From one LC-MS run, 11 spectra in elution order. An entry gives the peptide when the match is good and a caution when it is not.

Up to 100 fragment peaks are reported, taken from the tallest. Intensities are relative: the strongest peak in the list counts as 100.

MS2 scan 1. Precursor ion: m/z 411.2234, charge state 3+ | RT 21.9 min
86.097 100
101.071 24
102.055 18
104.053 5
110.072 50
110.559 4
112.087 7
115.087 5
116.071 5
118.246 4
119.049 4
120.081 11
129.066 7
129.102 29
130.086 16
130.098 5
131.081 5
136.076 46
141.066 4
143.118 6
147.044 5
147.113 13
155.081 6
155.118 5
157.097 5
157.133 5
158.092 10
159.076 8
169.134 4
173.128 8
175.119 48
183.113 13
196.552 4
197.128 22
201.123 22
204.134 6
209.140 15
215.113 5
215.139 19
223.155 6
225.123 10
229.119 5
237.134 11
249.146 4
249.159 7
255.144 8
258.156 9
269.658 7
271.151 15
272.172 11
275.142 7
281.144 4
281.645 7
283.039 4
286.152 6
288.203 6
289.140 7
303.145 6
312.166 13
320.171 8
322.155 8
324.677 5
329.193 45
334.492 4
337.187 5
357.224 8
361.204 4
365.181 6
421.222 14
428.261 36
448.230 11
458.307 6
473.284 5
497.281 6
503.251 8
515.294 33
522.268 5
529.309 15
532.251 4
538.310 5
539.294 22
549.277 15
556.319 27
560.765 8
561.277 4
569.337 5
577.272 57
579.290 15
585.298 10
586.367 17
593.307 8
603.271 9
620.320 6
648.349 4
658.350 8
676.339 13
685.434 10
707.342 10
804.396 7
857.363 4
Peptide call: YRQEVQVGPR - firm, 99%
Fragment matches: imm(Q) = 101.071, imm(E) = 102.055, imm(R-NH3) = 112.087, imm(Y) = 136.076, y(1)-NH3+ = 158.092, y(1)+ = 175.119, y(2)-NH3+ = 255.144, y(2)+ = 272.172, b(4)++ = 289.140, b(2)-NH3+ = 303.145, y(3)-NH3+ = 312.166, b(2)+ = 320.171, y(3)+ = 329.193, y(4)+ = 428.261, b(3)+ = 448.230, y(5)-NH3+ = 539.294, a(4)+ = 549.277, y(5)+ = 556.319, b(4)+ = 577.272, a(5)+ = 648.349, b(5)+ = 676.339, b(6)+ = 804.396

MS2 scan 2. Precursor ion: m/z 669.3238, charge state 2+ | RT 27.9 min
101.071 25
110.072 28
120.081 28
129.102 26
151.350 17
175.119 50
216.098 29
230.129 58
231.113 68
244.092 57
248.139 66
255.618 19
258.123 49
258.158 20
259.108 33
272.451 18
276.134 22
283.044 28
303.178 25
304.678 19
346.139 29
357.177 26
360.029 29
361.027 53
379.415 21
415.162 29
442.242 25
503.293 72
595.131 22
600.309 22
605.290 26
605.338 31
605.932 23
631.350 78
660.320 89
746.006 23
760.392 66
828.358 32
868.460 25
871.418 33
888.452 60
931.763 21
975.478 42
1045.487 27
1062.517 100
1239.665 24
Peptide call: QFSSQEQSLQR - firm, 99%
Fragment matches: a(1)+ = 101.071, imm(F) = 120.081, y(1)+ = 175.119, int SQ = 216.098, a(2)+ = 248.139, b(2)-H2O+ = 258.123, b(2)-NH3+ = 259.108, b(2)+ = 276.134, y(2)+ = 303.178, b(3)-NH3+ = 346.139, y(4)+ = 503.293, y(10)++ = 605.290, y(5)+ = 631.350, precursor-H2O++ = 660.320, y(6)+ = 760.392, y(7)-NH3+ = 871.418, y(7)+ = 888.452, y(8)+ = 975.478, y(9)-NH3+ = 1045.487, y(9)+ = 1062.517

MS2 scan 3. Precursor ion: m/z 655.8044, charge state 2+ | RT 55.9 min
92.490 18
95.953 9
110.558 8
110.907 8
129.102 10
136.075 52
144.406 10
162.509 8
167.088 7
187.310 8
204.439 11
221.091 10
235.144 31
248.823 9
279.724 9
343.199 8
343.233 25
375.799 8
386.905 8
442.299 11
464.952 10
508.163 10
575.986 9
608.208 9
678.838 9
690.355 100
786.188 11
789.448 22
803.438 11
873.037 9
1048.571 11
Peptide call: YGGDDIPASPYR - good, 90%
Fragment matches: imm(Y) = 136.075, b(2)+ = 221.091, b(5)+ = 508.163, y(6)+ = 690.355, y(7)+ = 803.438
Probably mixed in: VYSATPSYVPVK/2 at m/z 655.85, with y(3)+ = 343.233, y(4)+ = 442.299, y(7)+ = 789.448, y(10)+ = 1048.571

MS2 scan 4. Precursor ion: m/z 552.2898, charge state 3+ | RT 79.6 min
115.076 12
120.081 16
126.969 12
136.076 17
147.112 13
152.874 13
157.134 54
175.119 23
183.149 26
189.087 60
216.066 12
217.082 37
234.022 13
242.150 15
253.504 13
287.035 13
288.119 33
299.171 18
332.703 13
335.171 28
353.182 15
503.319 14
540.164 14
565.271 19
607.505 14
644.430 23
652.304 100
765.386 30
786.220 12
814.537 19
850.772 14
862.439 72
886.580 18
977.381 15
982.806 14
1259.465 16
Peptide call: ALNAPPGTAPISFNER - good, 90%
Fragment matches: imm(F) = 120.081, a(2)+ = 157.134, y(1)+ = 175.119, b(3)+ = 299.171, b(4)-NH3+ = 353.182, y(4)+ = 565.271, y(5)+ = 652.304, y(6)+ = 765.386, y(7)+ = 862.439

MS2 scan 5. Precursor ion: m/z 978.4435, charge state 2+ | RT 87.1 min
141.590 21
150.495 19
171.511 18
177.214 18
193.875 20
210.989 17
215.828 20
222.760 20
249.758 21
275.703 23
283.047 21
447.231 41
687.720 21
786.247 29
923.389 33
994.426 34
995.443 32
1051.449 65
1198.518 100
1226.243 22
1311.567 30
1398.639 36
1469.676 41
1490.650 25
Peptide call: SAEQAASLFGASEMESQGR - good, 90%
Fragment matches: y(4)+ = 447.231, y(8)+ = 923.389, y(9)+ = 994.426, y(10)+ = 1051.449, y(11)+ = 1198.518, y(13)+ = 1398.639, y(14)+ = 1469.676

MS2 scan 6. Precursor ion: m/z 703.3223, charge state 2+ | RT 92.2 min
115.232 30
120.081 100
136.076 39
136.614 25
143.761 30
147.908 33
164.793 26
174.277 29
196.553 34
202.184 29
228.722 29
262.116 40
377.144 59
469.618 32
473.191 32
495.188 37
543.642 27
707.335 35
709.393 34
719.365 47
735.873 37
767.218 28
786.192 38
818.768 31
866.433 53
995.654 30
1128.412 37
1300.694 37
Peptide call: FNDYFTDLNTR - good, 90%
Fragment matches: imm(F) = 120.081, imm(Y) = 136.076, b(2)+ = 262.116, b(3)+ = 377.144, y(6)+ = 719.365, y(7)+ = 866.433

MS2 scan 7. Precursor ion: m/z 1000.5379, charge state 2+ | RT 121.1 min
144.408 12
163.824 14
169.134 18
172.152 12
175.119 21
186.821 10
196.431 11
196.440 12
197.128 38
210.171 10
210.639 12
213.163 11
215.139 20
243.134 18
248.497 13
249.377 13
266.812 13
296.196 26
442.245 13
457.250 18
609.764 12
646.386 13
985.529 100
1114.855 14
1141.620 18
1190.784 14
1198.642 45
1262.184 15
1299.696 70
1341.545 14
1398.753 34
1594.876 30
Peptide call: ELYPVVTGGVPETQELLR - good, 90%
Fragment matches: int PV-CO = 169.134, y(1)+ = 175.119, int PV = 197.128, a(2)+ = 215.139, b(2)+ = 243.134, int PVV = 296.196, y(8)+ = 985.529, y(10)+ = 1141.620, y(11)+ = 1198.642, y(12)+ = 1299.696, y(13)+ = 1398.753, y(15)+ = 1594.876

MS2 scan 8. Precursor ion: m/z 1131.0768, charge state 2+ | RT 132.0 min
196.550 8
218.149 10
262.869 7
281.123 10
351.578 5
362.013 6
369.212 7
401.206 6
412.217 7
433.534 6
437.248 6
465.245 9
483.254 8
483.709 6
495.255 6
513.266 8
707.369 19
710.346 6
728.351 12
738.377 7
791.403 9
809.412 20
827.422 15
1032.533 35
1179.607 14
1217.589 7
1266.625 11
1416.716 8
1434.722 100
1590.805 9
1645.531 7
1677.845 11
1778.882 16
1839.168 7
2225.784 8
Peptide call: ASGPGLTSGVPASFPVEFNIDAK - good, 90%
Fragment matches: y(2)+ = 218.149, int PGLT = 369.212, b(6)-H2O+ = 465.245, b(6)+ = 483.254, int PGLTSG = 513.266, y(6)+ = 707.369, b(9)-H2O+ = 710.346, b(9)+ = 728.351, b(10)-H2O+ = 809.412, b(10)+ = 827.422, y(9)+ = 1032.533, y(10)+ = 1179.607, y(11)+ = 1266.625, y(13)-H2O+ = 1416.716, y(13)+ = 1434.722, y(15)+ = 1590.805, y(16)+ = 1677.845, y(17)+ = 1778.882

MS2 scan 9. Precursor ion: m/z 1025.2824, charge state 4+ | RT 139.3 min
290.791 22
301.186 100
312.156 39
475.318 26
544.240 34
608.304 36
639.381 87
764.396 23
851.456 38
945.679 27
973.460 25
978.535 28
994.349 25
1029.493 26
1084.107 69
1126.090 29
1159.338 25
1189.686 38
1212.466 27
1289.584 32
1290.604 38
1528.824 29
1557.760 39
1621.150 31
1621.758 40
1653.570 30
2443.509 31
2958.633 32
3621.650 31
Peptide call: MLPAM[Oxidation]DRPM[Oxidation]TLPSFPDVPAGGPEVGVTLPLKPDPQIPGK - speculative, 20% or M[Oxidation]LPAMDRPM[Oxidation]TLPSFPDVPAGGPEVGVTLPLKPDPQIPGK - speculative, 20% or M[Oxidation]LPAM[Oxidation]DRPMTLPSFPDVPAGGPEVGVTLPLKPDPQIPGK - speculative, 15%
These differ only in where the modification sits.
Fragment matches (top candidate): y(3)+ = 301.186, int PDV = 312.156, int PSFPD = 544.240, y(6)+ = 639.381, y(8)+ = 851.456, y(22)++ = 1084.107, y(11)+ = 1189.686, b(11)+ = 1289.584

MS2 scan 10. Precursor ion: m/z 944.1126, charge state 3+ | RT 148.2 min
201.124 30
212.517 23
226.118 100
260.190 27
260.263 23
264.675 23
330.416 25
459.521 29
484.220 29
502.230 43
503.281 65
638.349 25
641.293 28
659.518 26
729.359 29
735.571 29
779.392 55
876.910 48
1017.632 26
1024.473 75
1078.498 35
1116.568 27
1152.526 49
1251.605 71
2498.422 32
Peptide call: LDQGMALFMAPQFEVQNMFEDQIK - good, 90%
Fragment matches: a(2)+ = 201.124, int PQ = 226.118, int PQFE = 502.230, y(4)+ = 503.281, b(7)+ = 729.359, y(6)+ = 779.392, y(14)++ = 876.910, y(8)+ = 1024.473, b(10)+ = 1078.498, y(9)+ = 1152.526, y(10)+ = 1251.605

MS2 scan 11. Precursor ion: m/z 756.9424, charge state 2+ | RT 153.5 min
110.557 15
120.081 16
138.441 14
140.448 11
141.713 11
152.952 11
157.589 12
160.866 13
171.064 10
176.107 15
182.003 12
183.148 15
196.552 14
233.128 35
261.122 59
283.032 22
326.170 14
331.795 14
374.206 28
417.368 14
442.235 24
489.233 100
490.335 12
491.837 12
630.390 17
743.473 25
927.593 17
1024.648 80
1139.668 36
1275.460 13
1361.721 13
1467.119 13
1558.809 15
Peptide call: GVNFAPALIRLWR - good, 90%
Fragment matches: imm(F) = 120.081, y(4)+ = 630.390, y(5)+ = 743.473, y(7)+ = 927.593, y(8)+ = 1024.648

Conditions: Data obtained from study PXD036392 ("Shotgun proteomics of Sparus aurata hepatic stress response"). Source species: Sparus aurata. Digestion enzyme: trypsin. Note that the instrument was Q Exactive.